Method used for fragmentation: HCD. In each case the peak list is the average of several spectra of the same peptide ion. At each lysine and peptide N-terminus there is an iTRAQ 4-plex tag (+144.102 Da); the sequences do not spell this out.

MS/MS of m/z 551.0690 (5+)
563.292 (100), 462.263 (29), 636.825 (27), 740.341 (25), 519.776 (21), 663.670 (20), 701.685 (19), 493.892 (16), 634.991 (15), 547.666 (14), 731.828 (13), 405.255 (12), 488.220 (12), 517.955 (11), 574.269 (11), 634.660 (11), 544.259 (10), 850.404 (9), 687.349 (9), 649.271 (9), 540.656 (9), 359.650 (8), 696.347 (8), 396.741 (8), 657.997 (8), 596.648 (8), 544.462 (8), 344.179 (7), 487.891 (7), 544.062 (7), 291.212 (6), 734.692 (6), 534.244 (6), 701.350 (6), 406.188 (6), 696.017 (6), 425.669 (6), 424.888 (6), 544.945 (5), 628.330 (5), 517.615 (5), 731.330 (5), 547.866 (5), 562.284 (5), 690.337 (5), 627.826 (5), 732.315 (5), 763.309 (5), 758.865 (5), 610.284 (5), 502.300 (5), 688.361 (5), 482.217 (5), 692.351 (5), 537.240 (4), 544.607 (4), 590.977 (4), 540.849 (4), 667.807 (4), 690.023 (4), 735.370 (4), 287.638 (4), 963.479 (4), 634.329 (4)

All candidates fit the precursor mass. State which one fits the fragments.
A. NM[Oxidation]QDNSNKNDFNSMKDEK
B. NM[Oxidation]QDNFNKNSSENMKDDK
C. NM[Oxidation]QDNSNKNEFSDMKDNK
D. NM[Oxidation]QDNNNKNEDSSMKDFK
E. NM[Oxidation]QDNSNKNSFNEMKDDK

NM[Oxidation]QDNSNKNEFSDMKDNK, option C.

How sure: almost certain, 99%
Peaks accounted for:
291.212: y1
405.255: y2
396.741: y4²⁺
462.263: y5²⁺
519.776: y6²⁺
563.292: y7²⁺
636.825: y8²⁺
424.888: y8³⁺
701.350: y9²⁺
596.648: y11³⁺
634.660: y12³⁺
663.670: y13³⁺
701.685: y14³⁺
406.188: b2
534.244: b3
649.271: b4
763.309: b5
740.341: b10²⁺
627.826: y8-H2O²⁺
610.284: b8-NH3²⁺
731.330: b10-H2O²⁺
731.828: b10-NH3²⁺
547.666: precursor-NH3⁵⁺
547.866: precursor-NH3⁵⁺ 13C
628.330: y8-H2O²⁺ 13C
634.991: y12³⁺ 13C